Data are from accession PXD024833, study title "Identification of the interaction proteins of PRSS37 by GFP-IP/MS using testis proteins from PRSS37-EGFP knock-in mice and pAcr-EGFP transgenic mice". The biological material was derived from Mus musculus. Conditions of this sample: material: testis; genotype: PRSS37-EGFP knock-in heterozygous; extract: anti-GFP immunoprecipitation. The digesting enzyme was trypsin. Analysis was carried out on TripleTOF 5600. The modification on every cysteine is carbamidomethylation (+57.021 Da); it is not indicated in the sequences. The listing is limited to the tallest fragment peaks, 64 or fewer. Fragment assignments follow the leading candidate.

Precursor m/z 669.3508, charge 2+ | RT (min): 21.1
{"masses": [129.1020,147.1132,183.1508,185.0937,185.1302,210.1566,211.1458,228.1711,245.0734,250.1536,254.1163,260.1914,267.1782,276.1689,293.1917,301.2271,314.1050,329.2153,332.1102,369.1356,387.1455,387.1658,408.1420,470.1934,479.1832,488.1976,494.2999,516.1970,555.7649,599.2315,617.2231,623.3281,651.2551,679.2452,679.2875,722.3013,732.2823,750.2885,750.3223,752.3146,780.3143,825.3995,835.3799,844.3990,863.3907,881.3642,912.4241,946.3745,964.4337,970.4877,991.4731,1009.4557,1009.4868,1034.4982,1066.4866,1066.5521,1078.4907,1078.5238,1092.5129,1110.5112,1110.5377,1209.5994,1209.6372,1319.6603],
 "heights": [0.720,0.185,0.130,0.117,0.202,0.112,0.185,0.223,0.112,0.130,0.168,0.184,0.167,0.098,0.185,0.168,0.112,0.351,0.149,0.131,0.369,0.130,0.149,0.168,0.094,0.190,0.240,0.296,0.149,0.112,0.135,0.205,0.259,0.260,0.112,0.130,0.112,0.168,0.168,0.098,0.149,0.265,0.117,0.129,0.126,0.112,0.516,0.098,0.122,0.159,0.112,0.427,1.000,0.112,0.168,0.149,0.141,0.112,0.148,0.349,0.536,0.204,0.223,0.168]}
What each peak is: y1 147.1132, y4 494.2999, y5 623.3281, y7 825.3995, y8 912.4241, y9 1009.4868, y10 1110.5377, y10^2 555.7649, y11 1209.5994, b2 228.1711, b3 329.2153, b8 844.3990, b10 1078.4907, y1-H2O 129.1020, y9-H2O 991.4731, y10-H2O 1092.5129, b2-H2O 210.1566, b2-NH3 211.1458, a3 301.2271, internal SDE 332.1102, internal DEY 408.1420, internal PSSDE 516.1970
Rank 1: KVTPSSDEYALK
How sure: 0.99
Elemental formula: C59H96N14O21
Calculated monoisotopic mass: 1336.6874 Da
Precursor error: -0.3 ppm
Backbone bonds with an ion: 9 of 11
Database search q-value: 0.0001
Protein match: Coiled-coil domain-containing protein 39 (Ccdc39, Q9D5Y1)
Organism: Mus musculus